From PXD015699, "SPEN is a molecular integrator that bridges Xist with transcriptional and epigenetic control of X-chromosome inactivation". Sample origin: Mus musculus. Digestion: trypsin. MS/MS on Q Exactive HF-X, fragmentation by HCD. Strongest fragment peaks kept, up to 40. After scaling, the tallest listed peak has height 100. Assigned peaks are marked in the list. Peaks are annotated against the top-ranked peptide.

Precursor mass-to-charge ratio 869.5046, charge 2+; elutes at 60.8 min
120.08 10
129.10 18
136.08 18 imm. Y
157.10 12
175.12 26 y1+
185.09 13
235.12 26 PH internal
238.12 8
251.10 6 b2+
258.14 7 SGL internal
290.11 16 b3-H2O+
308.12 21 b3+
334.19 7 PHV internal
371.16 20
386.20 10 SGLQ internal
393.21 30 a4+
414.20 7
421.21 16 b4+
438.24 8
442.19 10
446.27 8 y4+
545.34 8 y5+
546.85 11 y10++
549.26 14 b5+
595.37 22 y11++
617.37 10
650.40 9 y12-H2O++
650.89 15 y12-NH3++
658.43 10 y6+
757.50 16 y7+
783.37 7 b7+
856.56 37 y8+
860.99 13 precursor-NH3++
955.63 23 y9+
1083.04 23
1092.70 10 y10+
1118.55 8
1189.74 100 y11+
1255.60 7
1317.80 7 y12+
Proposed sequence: YSGLQPHVVVLVATVR, 0.99
PTMs: none; Calculated mass: 1736.9937 Da; From protein: C-1-tetrahydrofolate synthase, cytoplasmic (Mthfd1, Q922D8); Protein positions: 687-702; Precursor neutral mass: 1736.995 Da; Order not fixed by the main ion series: Y1-S2, A13-V15